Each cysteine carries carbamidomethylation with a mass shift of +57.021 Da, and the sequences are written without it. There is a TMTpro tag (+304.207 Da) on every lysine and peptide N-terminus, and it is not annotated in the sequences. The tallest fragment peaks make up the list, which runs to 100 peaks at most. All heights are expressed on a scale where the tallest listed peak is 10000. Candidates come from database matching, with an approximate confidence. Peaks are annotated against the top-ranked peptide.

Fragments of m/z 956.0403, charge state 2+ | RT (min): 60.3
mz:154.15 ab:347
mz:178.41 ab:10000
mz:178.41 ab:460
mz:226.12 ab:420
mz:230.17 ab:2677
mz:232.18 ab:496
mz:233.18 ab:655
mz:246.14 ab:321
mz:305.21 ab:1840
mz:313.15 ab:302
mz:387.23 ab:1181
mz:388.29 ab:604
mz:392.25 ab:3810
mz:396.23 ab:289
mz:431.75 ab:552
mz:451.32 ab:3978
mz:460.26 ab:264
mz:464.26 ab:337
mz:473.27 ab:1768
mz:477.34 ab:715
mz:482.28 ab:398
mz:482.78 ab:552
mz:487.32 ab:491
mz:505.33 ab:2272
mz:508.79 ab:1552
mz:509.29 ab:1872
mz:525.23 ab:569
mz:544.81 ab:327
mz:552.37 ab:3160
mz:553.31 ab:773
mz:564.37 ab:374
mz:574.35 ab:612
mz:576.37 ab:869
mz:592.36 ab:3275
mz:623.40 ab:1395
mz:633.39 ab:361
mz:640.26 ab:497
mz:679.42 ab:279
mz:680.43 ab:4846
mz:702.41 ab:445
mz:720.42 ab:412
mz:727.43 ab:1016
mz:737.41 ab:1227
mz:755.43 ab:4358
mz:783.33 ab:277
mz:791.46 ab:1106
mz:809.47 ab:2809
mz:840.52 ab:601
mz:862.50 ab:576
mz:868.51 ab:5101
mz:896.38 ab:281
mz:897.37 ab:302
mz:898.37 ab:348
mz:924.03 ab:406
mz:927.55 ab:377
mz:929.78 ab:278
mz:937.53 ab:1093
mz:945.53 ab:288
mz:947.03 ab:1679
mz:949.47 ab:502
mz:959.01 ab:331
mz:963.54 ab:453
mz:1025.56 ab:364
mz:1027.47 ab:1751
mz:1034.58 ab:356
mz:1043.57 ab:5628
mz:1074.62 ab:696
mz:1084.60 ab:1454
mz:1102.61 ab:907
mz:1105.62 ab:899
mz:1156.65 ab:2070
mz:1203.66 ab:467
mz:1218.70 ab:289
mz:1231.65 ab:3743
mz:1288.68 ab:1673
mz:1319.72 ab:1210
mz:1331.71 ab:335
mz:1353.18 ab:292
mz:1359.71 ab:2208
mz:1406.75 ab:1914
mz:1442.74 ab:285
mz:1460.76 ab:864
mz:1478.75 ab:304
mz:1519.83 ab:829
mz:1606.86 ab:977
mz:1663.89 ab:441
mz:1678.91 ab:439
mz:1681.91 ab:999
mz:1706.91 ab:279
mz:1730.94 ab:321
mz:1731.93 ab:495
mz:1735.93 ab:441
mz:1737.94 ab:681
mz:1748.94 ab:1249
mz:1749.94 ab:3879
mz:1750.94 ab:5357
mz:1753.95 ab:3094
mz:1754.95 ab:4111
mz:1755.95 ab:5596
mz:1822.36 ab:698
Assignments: whole tag = 305.21, b1 = 392.25, y1 = 451.32, a2 = 477.34, b2-H2O = 487.32, b2 = 505.33, y2 = 552.37, a3 = 564.37, b3-H2O = 574.35, b3 = 592.36, y3 = 623.40, y4 = 680.43, a4 = 727.43, b4-H2O = 737.41, b4 = 755.43, y5-H2O = 791.46, y5 = 809.47, a5 = 840.52, b5 = 868.51, b6-H2O = 937.53, parent-H2O++ = 947.03, y7-H2O = 1025.56, y7 = 1043.57, a7 = 1074.62, b7-H2O = 1084.60, b7 = 1102.61, y8 = 1156.65, a8 = 1203.66, b8 = 1231.65, b9 = 1288.68, y9 = 1319.72, a10 = 1331.71, b10 = 1359.71, y10 = 1406.75, b11-H2O = 1442.74, b11 = 1460.76, y11 = 1519.83
Putative IDs:
1. SLSYLSFEGATK - 99%
Mass error: +0.7 ppm
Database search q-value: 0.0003
Protein's organism: Homo sapiens

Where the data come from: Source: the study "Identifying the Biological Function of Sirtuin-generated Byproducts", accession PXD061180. Sample origin: Homo sapiens. Sample conditions: strain: HCT116; material: cell lysate; extract: soluble fraction after 48-58 °C heat gradient; multiplexed treatments: water control, O-acetyl-ADP-ribose, ADP-ribose, nicotinamide, NAD, AMP (1 mM each). Enzyme used for proteolysis: trypsin. Which instrument and fragmentation? Orbitrap Fusion Lumos and HCD.